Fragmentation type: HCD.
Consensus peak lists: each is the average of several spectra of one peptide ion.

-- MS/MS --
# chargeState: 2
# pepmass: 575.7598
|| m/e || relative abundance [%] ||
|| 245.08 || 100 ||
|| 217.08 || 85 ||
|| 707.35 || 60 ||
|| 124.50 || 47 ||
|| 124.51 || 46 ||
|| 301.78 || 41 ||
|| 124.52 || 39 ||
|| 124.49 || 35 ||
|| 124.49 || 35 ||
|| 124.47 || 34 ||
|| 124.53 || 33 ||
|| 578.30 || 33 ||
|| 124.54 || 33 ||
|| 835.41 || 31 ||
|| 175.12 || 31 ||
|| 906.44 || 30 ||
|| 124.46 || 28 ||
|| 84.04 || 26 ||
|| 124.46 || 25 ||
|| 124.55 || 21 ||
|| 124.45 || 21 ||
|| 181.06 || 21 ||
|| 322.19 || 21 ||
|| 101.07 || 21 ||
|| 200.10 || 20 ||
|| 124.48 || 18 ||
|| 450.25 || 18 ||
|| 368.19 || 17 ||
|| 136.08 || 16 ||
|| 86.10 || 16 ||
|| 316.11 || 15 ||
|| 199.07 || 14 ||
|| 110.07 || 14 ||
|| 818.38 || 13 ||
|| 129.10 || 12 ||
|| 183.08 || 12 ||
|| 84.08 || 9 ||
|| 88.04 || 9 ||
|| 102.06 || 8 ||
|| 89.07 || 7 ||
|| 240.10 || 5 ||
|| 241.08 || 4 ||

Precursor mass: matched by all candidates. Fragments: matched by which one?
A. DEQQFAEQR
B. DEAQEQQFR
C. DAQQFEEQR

DEAQEQQFR (B).

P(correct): 0.99
What each peak is: b2 = 245.08; a2 = 217.08; y5 = 707.35; y4 = 578.30; y6 = 835.41; y1 = 175.12; y7 = 906.44; imm(E-H2O) = 84.04; y2 = 322.19; imm(Q) = 101.07; y3 = 450.25; b3 = 316.11; y6-NH3 = 818.38; a1 = 88.04; imm(E) = 102.06